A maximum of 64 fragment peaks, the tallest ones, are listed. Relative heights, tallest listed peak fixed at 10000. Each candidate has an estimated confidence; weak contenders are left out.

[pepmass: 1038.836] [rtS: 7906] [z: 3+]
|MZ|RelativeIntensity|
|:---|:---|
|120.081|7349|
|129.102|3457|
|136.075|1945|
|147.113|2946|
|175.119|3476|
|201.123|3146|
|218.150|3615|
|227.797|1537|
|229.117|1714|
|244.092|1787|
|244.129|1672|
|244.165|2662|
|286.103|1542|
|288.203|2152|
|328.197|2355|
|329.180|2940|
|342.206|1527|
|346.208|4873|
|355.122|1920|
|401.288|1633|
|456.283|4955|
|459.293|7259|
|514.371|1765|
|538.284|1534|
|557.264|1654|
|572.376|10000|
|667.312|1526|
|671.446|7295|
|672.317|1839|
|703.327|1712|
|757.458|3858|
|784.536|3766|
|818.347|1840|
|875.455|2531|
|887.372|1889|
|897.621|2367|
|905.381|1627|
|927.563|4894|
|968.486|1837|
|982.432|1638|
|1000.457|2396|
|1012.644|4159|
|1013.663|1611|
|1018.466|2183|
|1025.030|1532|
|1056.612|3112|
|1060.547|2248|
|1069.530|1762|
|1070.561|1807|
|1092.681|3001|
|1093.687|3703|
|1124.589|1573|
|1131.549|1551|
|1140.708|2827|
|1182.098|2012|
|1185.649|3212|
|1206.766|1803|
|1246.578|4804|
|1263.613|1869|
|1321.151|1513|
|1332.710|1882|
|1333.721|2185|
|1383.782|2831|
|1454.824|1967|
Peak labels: 175.119 (y1 +R), 288.203 (y2 +L), 401.288 (y3 +I), 514.371 (y4 +I), 757.458 (y6 +QD), 927.563 (y8 +GI), 1056.612 (y9 +E), 1185.649 (y10 +E), 1332.710 (y11 +F), 244.129 (b2 +DK), 456.283 (b4 +IV), 120.081 (immonium F), 136.075 (immonium Y), 1333.721 (y11+i)
Rank 1: DKIVPFYSGGNC[+57.0215]VTDEFEEGIQDIILR 90%
Mods: carbamidomethylation on C12; Share of listed intensity explained: 25%; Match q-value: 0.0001; Measured neutral mass: 3113.486 Da

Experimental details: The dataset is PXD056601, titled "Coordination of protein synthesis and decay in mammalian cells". Sample source (organism): Mus musculus. Digestion enzyme: trypsin. Spectra were recorded on Orbitrap Exploris 480 using HCD fragmentation.